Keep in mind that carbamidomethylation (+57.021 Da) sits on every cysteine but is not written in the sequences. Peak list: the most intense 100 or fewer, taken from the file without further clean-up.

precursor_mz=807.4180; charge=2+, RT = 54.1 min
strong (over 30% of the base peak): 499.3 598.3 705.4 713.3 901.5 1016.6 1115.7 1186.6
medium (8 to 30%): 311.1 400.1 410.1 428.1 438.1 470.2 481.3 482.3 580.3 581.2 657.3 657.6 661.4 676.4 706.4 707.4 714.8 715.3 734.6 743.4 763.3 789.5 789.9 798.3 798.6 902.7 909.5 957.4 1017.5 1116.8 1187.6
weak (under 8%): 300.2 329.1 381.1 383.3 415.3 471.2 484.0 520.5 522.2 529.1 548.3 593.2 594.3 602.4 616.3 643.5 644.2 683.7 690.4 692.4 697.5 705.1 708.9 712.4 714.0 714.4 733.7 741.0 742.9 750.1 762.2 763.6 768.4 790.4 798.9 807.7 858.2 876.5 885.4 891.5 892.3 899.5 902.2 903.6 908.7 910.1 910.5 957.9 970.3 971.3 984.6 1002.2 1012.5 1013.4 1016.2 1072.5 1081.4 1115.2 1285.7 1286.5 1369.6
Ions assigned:
* 705.4 = y7
* 901.5 = y9
* 1016.6 = y10
* 1115.7 = y11
* 1186.6 = y12
* 1285.7 = y13
* 742.9 = y15^2+
* 329.1 = b3
* 499.3 = b5
* 598.3 = b6
* 713.3 = b7
* 909.5 = b9
* 311.1 = b3-18
* 410.1 = b4-18
* 481.3 = b5-18
* 580.3 = b6-18
* 891.5 = b9-18
* 798.6 = precursor-18^2+
* 706.4 = y7 13C
* 892.3 = b9-18 13C
* 1017.5 = y10 13C
* 1116.8 = y11 13C
* 1187.6 = y12 13C
* 1286.5 = y13 13C
First choice: EAQVAVDPVPTTTASK
Probability: 99%
Modified residues: none; Mass error: -5.8 ppm; Intensity explained: 52%; Cleavages seen: 7 of 15; Species: Prymnesium parvum

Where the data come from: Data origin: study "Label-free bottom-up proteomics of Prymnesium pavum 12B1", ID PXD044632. The sample under study is from Prymnesium parvum. Proteins were proteolysed with trypsin. Run on Orbitrap Fusion, fragmented with CID. Fragments were measured at unit resolution, so match them within 0.5 m/z.